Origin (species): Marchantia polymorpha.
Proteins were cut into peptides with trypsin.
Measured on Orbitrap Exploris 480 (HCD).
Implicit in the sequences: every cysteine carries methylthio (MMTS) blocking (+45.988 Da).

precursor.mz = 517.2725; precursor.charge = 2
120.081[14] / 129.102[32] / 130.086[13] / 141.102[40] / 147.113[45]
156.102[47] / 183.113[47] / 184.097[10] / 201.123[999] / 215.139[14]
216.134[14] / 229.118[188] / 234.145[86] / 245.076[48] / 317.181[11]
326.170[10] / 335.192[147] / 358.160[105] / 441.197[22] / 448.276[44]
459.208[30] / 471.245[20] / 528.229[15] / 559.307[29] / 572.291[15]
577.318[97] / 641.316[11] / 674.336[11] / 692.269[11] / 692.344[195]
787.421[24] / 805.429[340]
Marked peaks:
| m/z | ion |
|---|---|
| 147.11 | y1 +K |
| 234.15 | y2 +S |
| 335.19 | y3 +T |
| 448.28 | y4 +L |
| 577.32 | y5 +E |
| 692.34 | y6 +D |
| 805.43 | y7 +L |
| 229.12 | b2 +DI |
| 129.10 | y1-H2O |
| 130.09 | y1-NH3 |
| 216.13 | y2-H2O |
| 317.18 | y3-H2O |
| 559.31 | y5-H2O |
| 674.34 | y6-H2O |
| 787.42 | y7-H2O |
| 201.12 | a2 |
| 215.14 | int(LT) |
| 245.08 | int(DE) |
| 358.16 | int(LDE) |
| 459.21 | int(DELT) |
| 471.25 | int(ILDE) |
First choice: DILDELTSK
Confidence in the match: secure, 99%
PTMs: none
Chemical formula: C44H76N10O18
Cleavages seen: 7 of 8
Neutral mass: 1032.530 Da